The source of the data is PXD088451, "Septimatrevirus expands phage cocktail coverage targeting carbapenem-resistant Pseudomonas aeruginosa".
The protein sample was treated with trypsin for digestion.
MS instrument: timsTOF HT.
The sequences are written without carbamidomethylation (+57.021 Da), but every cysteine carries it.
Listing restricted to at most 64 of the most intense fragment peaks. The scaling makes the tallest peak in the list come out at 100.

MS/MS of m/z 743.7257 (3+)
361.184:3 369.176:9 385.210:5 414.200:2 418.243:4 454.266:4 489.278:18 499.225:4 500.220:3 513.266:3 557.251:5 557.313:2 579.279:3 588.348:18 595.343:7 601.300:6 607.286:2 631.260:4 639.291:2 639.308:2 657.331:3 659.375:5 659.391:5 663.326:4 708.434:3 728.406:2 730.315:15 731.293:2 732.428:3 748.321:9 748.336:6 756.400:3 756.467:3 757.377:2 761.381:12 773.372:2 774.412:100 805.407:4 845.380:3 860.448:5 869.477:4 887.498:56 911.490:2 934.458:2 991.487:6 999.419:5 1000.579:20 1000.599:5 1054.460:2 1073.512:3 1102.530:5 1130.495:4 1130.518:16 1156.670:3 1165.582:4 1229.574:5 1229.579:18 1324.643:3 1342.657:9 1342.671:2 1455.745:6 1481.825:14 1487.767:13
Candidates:
- ITCTNGTPIDGVLIN(deam)AVASVGR (confidence 0.99)
Formula: C94H161N27O33S | Calculated mass: 2228.1471 Da | Precursor mass error: +3.7 ppm | Matched intensity: 67% | Protein: Tail fiber protein (A0A6M4B9N9) | Protein positions: 110-131 | Neutral mass: 2228.155 Da
Assigned peaks:
774.412	y8+
887.498	y9+
1000.579	y10+
1229.579	b12+
489.278	y5+
588.348	y6+
1130.518	b11+
730.315	b7-H2O+
1481.825	y15+
595.343	PIDGVL internal
1455.745	b14+
748.336	b7+
659.391	y7+
385.210	IDGV internal
418.243	y4+
869.477	y9-H2O+
1324.643	b13-H2O+
845.380	b8+
1156.670	y12+
756.400	y8-H2O+
1073.512	b10+
732.428	y15-H2O++
731.293	b7-NH3+
1342.671	b13+
757.377	y8-NH3+